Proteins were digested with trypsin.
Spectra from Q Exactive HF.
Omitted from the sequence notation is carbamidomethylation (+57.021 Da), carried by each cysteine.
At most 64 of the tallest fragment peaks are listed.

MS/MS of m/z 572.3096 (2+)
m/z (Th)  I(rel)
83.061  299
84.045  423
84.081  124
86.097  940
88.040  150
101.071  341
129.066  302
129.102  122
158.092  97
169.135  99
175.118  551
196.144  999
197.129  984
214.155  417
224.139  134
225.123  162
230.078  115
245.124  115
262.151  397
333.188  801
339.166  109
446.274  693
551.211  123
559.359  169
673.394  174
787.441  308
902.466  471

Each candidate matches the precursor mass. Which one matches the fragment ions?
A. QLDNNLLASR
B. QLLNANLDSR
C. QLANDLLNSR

It's A: QLDNNLLASR.

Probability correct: 99%
Peak annotations:
m/z 84.045: Imm-Q-17
m/z 86.097: Imm-L/I
m/z 88.040: Imm-D
m/z 101.071: a1
m/z 158.092: y1-17
m/z 175.118: y1
m/z 214.155: a2
m/z 224.139: b2-18
m/z 225.123: b2-17
m/z 230.078: internal DN
m/z 245.124: y2-17
m/z 262.151: y2
m/z 333.188: y3
m/z 339.166: b3-18
m/z 446.274: y4
m/z 559.359: y5
m/z 673.394: y6
m/z 787.441: y7
m/z 902.466: y8